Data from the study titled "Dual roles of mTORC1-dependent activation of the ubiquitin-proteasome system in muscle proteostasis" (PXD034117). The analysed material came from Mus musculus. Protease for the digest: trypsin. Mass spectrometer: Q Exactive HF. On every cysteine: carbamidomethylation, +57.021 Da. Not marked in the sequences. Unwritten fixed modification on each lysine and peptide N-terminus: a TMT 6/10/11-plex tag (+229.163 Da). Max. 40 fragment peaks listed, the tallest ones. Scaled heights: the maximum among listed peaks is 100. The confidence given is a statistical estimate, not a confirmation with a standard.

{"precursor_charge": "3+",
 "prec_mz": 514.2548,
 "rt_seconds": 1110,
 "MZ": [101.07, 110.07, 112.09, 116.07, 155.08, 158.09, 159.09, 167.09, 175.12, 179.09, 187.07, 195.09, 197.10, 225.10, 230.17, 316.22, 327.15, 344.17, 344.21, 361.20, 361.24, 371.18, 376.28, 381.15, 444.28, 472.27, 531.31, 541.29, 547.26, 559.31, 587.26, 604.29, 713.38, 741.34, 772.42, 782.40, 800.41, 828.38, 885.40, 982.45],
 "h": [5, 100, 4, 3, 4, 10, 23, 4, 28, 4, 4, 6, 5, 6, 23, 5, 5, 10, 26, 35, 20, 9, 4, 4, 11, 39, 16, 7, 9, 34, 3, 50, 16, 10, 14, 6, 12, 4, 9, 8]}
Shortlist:
  NQSPGSHGGEWR | 99%
Modified residues: only the fixed ones; Formula: C62[13C]4H98N21[15N]O21; Precursor mass error: +2.9 ppm; Intensity explained: 94%; Bond coverage: 10 of 11; Protein match: Starch-binding domain-containing protein 1 (Stbd1, Q8C7E7); Location: 135-146; Precursor neutral mass: 1539.743 Da
Matched peaks:
175.12  y1
361.20  y2
547.26  y4
604.29  y5
741.34  y6
371.18  y6^2+
828.38  y7
885.40  y8
982.45  y9
344.21  b1
472.27  b2
559.31  b3
713.38  b5
800.41  b6
158.09  y1-NH3
344.17  y2-NH3
587.26  y5-NH3
541.29  b3-H2O
782.40  b6-H2O
316.22  a1
444.28  a2
531.31  a3
772.42  a6
155.08  int(PG)
167.09  int(HG-CO)
187.07  int(GE)
195.09  int(HG)
197.10  int(SH-CO)
225.10  int(SH)
381.15  int(HGGE)
101.07  Q immonium
110.07  H immonium
112.09  R-NH3 immonium
159.09  W immonium
230.17  intact tag